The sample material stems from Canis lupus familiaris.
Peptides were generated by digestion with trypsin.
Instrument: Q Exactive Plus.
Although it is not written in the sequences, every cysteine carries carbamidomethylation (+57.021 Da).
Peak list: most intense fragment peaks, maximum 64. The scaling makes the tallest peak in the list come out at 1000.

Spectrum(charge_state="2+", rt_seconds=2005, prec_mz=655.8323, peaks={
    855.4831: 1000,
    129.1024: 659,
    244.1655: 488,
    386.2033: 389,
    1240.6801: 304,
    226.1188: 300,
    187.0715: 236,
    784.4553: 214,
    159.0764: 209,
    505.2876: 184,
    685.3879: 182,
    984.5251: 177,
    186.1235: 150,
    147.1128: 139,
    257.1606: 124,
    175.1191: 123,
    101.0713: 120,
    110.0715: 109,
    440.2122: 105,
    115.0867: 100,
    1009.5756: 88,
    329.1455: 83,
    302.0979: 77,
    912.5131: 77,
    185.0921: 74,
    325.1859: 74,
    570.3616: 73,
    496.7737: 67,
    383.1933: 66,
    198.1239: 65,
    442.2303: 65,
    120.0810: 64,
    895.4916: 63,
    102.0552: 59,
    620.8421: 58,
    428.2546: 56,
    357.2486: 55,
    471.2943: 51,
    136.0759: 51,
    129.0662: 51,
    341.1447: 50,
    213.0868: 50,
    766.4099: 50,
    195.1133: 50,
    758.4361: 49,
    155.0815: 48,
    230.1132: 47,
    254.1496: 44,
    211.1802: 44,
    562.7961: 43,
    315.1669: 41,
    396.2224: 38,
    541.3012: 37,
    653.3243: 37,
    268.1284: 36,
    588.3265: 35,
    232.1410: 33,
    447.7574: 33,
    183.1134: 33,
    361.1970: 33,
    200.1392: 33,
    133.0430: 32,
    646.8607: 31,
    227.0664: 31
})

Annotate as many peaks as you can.
- y1 +K, 147.1128
- y2 +P, 244.1655
- y3 +L, 357.2486
- y4 +N, 471.2943
- y5 +V, 570.3616
- y6 +D, 685.3879
- y7 +V, 784.4553
- y8 +Q, 912.5131
- y9 +P, 1009.5756
- y9²⁺, 505.2876
- y10²⁺ +D, 562.7961
- b2 +GE, 187.0715
- b3 +D, 302.0979
- y1-H2O, 129.1024
- y8-NH3, 895.4916
- y8-H2O²⁺, 447.7574
- y9-NH3²⁺, 496.7737
- a2, 159.0764
- int(PQV), 325.1859
- int(DVN), 329.1455
- int(DPQ), 341.1447
- int(DPQV), 440.2122
- int(QVDV), 442.2303
- int(PQVDVN), 653.3243
- Imm-Q, 101.0713
- Imm-E, 102.0552

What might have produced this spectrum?
1) GEDPQVDVNLPK - 99%

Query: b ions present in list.
b2 and b3.